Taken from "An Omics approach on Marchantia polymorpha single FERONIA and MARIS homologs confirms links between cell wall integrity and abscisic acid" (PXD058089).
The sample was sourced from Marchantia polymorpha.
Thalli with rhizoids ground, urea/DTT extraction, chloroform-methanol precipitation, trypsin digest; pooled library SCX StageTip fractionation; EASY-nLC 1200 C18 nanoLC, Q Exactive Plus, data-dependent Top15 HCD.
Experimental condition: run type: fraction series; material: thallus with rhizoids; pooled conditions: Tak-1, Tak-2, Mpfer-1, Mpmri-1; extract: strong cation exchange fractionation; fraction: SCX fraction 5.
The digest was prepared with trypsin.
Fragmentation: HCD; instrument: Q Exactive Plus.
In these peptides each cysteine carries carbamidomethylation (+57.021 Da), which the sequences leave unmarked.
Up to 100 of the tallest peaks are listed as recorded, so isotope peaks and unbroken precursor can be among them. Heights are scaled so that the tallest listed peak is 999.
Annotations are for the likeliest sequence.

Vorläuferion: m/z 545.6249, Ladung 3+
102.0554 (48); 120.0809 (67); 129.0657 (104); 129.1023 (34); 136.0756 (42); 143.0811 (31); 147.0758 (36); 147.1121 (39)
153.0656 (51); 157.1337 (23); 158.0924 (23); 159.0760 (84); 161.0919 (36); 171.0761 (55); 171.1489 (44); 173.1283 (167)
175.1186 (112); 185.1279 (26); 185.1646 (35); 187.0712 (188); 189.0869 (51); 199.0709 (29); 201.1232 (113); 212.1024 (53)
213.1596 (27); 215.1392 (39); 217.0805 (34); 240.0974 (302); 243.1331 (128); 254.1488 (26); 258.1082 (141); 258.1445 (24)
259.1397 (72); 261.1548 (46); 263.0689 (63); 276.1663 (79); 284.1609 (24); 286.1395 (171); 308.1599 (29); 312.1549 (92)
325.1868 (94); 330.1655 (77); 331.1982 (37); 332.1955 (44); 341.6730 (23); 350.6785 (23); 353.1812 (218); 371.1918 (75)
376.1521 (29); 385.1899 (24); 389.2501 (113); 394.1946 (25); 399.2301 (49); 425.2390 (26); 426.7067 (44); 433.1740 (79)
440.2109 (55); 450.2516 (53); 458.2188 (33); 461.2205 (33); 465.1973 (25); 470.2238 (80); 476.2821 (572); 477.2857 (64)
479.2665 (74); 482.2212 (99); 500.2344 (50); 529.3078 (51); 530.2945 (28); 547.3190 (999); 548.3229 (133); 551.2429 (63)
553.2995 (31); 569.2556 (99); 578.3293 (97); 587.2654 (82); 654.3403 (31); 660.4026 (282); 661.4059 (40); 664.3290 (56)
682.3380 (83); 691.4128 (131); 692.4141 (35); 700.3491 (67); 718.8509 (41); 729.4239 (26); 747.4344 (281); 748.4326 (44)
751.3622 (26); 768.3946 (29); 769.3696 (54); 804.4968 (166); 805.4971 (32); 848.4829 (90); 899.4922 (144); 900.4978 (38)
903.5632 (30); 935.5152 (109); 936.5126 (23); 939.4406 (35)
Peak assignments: 547.32: y5, 476.28: y4, 240.10: b2-H2O, 660.40: y6, 747.43: y7, 353.18: b3-H2O, 173.13: internal SI-CO, 258.11: b2, 548.32: y5 isotope, 243.13: internal LE, 389.25: y3, 201.12: internal SI, 175.12: y1, 935.52: y9, 569.26: b5-H2O, 482.22: b4-H2O, 312.15: internal LES-H2O, 848.48: y8, 159.08: internal AS, 682.34: b6-H2O, 587.27: b5, 276.17: y2, 330.17: internal LES, 371.19: b3, 259.14: y2-NH3, 700.35: b6, 477.29: y4 isotope, 171.08: internal ST-H2O, 769.37: b7-H2O, 529.31: y5-H2O, 189.09: internal ST, 500.23: b4, 102.06: a1, 748.43: y7 isotope, 661.41: y6 isotope, 215.14: internal LT, 161.09: internal ST-CO, 217.08: internal ES, 199.07: internal ES-H2O, 530.29: y5-NH3, 729.42: y7-H2O, 185.13: internal LA, 936.51: y9 isotope, 157.13: internal LA-CO, 158.09: y1-NH3
Rank 1: EQLESISTSLASLTR
How sure: confident, 99%
Precursor mass error: +0.4 ppm; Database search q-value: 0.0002; Order not fixed by the main ion series: E1-Q2
Probable co-eluting peptide: DAVLLVFANK, charge 2, m/z 545.32; its peaks: 147.11: y1, 187.07: b2, 261.15: y2, 286.14: b3, 578.33: y5, 691.41: y6, 804.50: y7, 903.56: y8